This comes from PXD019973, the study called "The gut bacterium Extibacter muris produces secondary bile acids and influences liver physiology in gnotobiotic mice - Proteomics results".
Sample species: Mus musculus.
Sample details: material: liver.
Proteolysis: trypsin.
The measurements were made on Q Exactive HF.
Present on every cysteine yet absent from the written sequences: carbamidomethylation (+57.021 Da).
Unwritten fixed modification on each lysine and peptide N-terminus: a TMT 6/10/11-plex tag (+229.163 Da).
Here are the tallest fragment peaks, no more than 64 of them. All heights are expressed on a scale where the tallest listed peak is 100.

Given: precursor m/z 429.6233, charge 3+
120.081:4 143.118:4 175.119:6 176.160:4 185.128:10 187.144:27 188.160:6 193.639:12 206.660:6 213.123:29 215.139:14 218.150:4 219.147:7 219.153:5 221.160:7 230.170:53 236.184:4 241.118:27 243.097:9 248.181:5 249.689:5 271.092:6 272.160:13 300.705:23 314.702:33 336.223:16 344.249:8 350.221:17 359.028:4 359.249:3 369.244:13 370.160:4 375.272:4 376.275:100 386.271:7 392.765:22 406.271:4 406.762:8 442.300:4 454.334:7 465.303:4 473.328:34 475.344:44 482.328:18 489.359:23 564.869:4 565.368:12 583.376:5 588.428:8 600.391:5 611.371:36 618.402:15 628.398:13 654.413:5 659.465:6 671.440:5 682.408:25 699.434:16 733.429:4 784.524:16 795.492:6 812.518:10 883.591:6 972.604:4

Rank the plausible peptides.
RIEAIVK 99%

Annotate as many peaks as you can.
int(AI) at 185.128, b(1)^2+ at 193.639, cleaved tag at 230.170, b(3)^2+ at 314.702, b(4)^2+ at 350.221, y(1)-17 at 359.249, y(1) at 376.275, b(1) at 386.271, b(5)^2+ at 406.762, y(2) at 475.344, b(2)-17 at 482.328, y(3) at 588.428, b(3)-17 at 611.371, b(3) at 628.398, y(4) at 659.465, a(4) at 671.440, b(4)-17 at 682.408, b(4) at 699.434, a(5) at 784.524, b(5)-17 at 795.492, b(5) at 812.518